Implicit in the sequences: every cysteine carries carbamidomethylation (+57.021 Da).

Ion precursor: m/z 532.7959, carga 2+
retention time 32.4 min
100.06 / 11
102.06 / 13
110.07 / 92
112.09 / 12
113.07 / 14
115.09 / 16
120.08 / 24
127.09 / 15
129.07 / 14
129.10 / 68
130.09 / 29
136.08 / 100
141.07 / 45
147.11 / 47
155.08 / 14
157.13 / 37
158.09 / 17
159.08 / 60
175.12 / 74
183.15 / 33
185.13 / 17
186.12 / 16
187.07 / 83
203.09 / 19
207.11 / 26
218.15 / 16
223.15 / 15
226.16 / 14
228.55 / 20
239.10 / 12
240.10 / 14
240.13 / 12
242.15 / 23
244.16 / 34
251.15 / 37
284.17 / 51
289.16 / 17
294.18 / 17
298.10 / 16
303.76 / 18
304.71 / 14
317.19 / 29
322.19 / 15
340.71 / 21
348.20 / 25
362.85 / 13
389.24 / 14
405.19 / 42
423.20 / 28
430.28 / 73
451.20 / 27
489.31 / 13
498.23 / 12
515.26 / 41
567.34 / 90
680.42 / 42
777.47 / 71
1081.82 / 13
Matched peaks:
175.12	y_1+
317.19	y_3+
430.28	y_4+
567.34	y_5+
284.17	y_5++
680.42	y_6+
340.71	y_6++
777.47	y_7+
389.24	y_7++
187.07	b_2+
158.09	y_1-NH3+
159.08	a_2+
322.19	internal-HLA
348.20	internal-PLH
102.06	immonium E
110.07	immonium H
112.09	immonium R-NH3
Proposed peptide: GETPLHLAAR (0.99)
Chemical formula: C46H77N15O14; Calculated monoisotopic mass: 1063.5774 Da; Intensity explained: 44%; Observed mass: 1063.577 Da

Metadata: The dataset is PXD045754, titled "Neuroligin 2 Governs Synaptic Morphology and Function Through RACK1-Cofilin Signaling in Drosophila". Sample species: Drosophila melanogaster. Sample details: extract: affinity pull-down. The proteins had been digested by trypsin. Fragment spectra were generated by HCD and measured on Q Exactive.